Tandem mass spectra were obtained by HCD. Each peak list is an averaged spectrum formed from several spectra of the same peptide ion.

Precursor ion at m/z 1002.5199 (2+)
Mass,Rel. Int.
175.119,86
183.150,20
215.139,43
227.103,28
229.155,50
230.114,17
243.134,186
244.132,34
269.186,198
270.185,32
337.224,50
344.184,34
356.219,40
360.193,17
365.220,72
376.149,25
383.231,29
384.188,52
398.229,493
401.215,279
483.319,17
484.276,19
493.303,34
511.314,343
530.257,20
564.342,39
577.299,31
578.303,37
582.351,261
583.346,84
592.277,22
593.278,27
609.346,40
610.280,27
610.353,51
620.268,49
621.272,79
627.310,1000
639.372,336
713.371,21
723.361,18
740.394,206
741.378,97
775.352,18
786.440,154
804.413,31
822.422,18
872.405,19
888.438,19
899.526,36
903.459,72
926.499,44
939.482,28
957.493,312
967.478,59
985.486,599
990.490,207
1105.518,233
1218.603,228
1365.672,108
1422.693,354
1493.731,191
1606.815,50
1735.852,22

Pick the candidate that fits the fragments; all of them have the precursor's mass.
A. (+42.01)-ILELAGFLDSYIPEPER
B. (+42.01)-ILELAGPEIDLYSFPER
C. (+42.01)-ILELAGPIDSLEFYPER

A. Match counts for b and y ions: 21 for A, 12 for B and 12 for C.

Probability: 99%
Assignments:
m/z 175.12: y1
m/z 215.14: internal LE-CO
m/z 227.10: internal PE
m/z 243.13: internal LE
m/z 269.19: b2
m/z 356.22: internal LEL
m/z 384.19: y3-NH3
m/z 398.23: b3
m/z 401.22: y3
m/z 483.32: a4
m/z 493.30: b4-H2O
m/z 511.31: b4
m/z 530.26: y4
m/z 564.34: b5-H2O
m/z 582.35: b5
m/z 583.35: b5 isotope
m/z 610.28: y5-NH3
m/z 627.31: y5
m/z 639.37: b6
m/z 740.39: y6
m/z 786.44: b7
m/z 899.53: b8
m/z 903.46: y7
m/z 990.49: y8
m/z 1105.52: y9
m/z 1218.60: y10
m/z 1365.67: y11
m/z 1422.69: y12
m/z 1493.73: y13
m/z 1606.82: y14
m/z 1735.85: y15